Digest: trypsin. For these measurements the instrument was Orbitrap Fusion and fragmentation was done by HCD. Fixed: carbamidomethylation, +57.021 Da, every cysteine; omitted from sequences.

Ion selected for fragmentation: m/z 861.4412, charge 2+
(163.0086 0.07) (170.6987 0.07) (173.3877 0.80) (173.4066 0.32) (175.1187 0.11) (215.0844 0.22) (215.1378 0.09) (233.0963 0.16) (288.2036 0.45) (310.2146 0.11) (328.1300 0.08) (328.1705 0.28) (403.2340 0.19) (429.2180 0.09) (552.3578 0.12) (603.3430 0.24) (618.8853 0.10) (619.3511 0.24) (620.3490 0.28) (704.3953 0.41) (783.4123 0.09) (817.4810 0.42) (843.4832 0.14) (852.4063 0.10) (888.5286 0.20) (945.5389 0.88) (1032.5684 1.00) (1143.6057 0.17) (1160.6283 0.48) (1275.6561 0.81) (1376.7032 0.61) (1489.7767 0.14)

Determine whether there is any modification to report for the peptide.
No modification to report.

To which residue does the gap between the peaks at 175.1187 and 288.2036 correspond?
Delta = 113.0849; match: leucine or isoleucine (L/I) (residue mass 113.0841).

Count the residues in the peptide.
Peptide length = 16 residues.

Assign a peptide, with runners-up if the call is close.
MTLTDQSGALTTVDLR, 0.99

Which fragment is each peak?
175.1187 y1 +R | 288.2036 y2 +L | 403.2340 y3 +D | 603.3430 y5 +TV | 704.3953 y6 +T | 817.4810 y7 +L | 945.5389 y9 +GA | 1032.5684 y10 +S | 1160.6283 y11 +Q | 1275.6561 y12 +D | 1376.7032 y13 +T | 1489.7767 y14 +L | 233.0963 b2 +MT | 1143.6057 y11-NH3 | 215.0844 b2-H2O | 328.1705 b3-H2O | 429.2180 b4-H2O | 215.1378 internal TL